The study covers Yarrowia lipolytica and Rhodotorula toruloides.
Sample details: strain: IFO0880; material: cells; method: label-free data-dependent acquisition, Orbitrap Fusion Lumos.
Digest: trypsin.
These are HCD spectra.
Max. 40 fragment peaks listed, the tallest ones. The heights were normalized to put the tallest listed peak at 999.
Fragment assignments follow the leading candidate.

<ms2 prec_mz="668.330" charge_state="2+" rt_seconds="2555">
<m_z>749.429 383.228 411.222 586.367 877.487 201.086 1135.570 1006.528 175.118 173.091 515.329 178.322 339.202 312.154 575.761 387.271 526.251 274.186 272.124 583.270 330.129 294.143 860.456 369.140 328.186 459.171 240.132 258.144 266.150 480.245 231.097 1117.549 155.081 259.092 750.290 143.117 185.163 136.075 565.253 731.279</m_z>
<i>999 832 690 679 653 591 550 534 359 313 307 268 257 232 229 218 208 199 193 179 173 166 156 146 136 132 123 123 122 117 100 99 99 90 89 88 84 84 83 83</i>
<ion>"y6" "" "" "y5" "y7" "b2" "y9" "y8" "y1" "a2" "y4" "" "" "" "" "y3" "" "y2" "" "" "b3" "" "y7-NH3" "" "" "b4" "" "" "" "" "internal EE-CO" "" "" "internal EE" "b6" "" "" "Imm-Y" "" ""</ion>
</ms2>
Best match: AEEEQYAQLVR - 0.99
Mods: none
Molecular formula: C57H90N16O21
Calculated mass: 1334.6466 Da
Backbone bonds with an ion: 9 of 10
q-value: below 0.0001
Neutral mass: 1334.645 Da
Specificity: one end was not made by the enzyme